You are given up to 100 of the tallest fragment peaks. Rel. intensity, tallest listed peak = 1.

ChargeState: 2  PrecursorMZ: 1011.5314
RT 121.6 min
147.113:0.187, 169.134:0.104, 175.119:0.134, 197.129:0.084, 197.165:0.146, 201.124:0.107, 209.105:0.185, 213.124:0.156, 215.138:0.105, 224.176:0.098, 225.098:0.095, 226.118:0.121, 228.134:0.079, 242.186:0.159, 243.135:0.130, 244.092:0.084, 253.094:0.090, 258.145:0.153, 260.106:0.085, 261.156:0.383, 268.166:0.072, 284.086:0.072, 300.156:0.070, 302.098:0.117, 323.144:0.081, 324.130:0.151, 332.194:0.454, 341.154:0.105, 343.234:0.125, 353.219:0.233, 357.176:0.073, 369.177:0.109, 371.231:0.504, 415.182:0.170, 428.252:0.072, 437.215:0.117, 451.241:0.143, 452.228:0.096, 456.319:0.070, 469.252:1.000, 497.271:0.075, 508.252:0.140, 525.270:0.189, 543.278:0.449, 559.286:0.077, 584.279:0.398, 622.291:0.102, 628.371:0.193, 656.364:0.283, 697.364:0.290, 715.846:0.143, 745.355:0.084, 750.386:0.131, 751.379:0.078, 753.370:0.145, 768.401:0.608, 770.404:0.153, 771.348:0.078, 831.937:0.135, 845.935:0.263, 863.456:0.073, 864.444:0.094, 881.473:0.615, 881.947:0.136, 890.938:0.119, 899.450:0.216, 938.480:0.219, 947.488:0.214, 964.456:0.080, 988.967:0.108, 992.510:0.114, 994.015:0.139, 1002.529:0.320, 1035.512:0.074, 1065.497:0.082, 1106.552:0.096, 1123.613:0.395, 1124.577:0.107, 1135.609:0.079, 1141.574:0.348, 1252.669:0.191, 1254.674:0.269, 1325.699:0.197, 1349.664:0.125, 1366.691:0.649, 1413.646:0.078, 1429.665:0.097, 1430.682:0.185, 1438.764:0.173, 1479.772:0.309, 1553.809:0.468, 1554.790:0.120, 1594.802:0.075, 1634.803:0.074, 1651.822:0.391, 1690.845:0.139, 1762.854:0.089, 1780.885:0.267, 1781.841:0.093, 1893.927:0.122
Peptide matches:
* KLEGDINELEIALDHANK [99%]
Chemical formula: C87H144N24O31
Precursor error: +2.6 ppm
Bond coverage: 16 of 17
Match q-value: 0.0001
Source protein: Myosin-4 (unc-54, P02566)
Position in protein: 1626-1643
Species: Caenorhabditis elegans
Order taken from the database: L9-E10
Assigned peaks: 147.113 = y1; 261.156 = y2; 332.194 = y3; 469.252 = y4; 584.279 = y5; 697.364 = y6; 768.401 = y7; 881.473 = y8; 1123.613 = y10; 1252.669 = y11; 1366.691 = y12; 1479.772 = y13; 1594.802 = y14; 1651.822 = y15; 1780.885 = y16; 890.938 = y16^2+; 1893.927 = y17; 947.488 = y17^2+; 242.186 = b2; 371.231 = b3; 428.252 = b4; 543.278 = b5; 656.364 = b6; 770.404 = b7; 899.450 = b8; 1141.574 = b10; 1254.674 = b11; 1325.699 = b12; 1438.764 = b13; 1553.809 = b14; 1690.845 = b15; 845.935 = b15^2+; 938.480 = b17^2+; 451.241 = y4-H2O; 452.228 = y4-NH3; 750.386 = y7-H2O; 751.379 = y7-NH3; 864.444 = y8-NH3; 992.510 = y9-H2O; 1349.664 = y12-NH3; 1634.803 = y15-NH3; 1762.854 = y16-H2O; 881.947 = y16-H2O^2+; 224.176 = b2-H2O; 353.219 = b3-H2O; 525.270 = b5-H2O; 753.370 = b7-NH3; 343.234 = a3; 628.371 = a6; 1002.529 = precursor-H2O^2+; 209.105 = int. HA; 215.138 = int. LE-CO; 225.098 = int. DH-CO; 228.134 = int. IN; 243.135 = int. LE; 244.092 = int. NE; 253.094 = int. DH; 284.086 = int. EGD-H2O; 300.156 = int. LEG; 302.098 = int. EGD; 323.144 = int. HAN; 324.130 = int. DHA; 357.176 = int. INE; 415.182 = int. LEGD; 437.215 = int. ALDH

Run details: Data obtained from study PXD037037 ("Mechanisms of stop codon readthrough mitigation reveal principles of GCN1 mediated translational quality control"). The study's record names Caenorhabditis elegans and Homo sapiens. Protease used: trypsin. Fragment spectra were generated by HCD and measured on Q Exactive HF.